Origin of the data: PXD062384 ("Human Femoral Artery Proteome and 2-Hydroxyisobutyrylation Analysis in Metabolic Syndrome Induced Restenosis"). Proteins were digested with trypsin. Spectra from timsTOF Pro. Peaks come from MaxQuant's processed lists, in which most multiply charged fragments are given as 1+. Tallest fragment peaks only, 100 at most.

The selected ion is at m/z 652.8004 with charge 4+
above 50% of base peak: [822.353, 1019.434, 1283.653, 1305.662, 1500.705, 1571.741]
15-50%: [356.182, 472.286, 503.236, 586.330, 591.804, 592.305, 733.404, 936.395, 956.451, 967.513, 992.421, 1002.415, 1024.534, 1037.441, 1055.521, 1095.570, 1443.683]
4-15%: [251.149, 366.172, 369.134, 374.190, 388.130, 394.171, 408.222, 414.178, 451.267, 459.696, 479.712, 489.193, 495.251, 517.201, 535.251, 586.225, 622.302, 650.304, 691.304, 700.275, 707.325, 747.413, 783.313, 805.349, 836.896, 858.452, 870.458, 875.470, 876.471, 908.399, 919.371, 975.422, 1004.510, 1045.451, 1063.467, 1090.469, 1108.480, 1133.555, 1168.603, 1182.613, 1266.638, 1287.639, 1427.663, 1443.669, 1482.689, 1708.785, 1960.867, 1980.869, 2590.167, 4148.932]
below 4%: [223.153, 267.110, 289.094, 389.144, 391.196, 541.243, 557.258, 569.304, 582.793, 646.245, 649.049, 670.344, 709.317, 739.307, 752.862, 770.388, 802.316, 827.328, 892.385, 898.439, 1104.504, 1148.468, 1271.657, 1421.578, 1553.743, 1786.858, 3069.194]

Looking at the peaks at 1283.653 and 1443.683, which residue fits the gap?
The observed gap, 160.030, agrees with the residue mass of cysteine (C) with carbamidomethylation, 160.031.

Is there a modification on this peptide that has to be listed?
Yes. Modification entry: carbamidomethylation on C12.

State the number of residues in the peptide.
A total of 24 residues.

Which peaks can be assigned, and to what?
472.286 (y4), 586.330 (y5 +N), 733.404 (y6 +F), 870.458 (y7 +H), 967.513 (y8 +P), 1024.534 (y9 +G), 1095.570 (y10 +A), 1182.613 (y11 +S), 591.804 (y11(2+)), 1283.653 (y12 +T), 1443.683 (y13 +C[+57.0215]), 1500.705 (y14 +G), 1571.741 (y15 +A), 836.896 (y16(2+) +T), 374.190 (b3 +HVH), 503.236 (b4 +E), 650.304 (b5 +F), 707.325 (b6 +G), 822.353 (b7 +D), 936.395 (b8 +N), 1037.441 (b9 +T), 1108.480 (b10 +A), 569.304 (y5-NH3), 582.793 (y11-H2O(2+)), 1482.689 (y14-H2O), 1553.743 (y15-H2O), 356.182 (b3-H2O), 919.371 (b8-NH3), 459.696 (b8-H2O(2+)), 1019.434 (b9-H2O), 1090.469 (b10-H2O), 1148.468 (b11-NH3), 908.399 (a8), 267.110 (int HE), 289.094 (int AGC[+57.0215]), 414.178 (int HEF), 592.305 (y11(2+) isotope)

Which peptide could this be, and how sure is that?
HVHEFGDNTAGC[+57.0215]TSAGPHFNPLSR
Confidence: 99%

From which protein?
Superoxide dismutase [Cu-Zn] (SOD1, P00441), residues 47 to 70.

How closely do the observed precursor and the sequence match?
Calc. m/z 652.7991, error +2.0 ppm.

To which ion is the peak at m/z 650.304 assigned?
The annotation at m/z 650.304 is b5, which stands for the first 5 residues (HVHEF), charge 1+.

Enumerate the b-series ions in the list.
b3, b4, b5, b6, b7, b8, b9 and b10.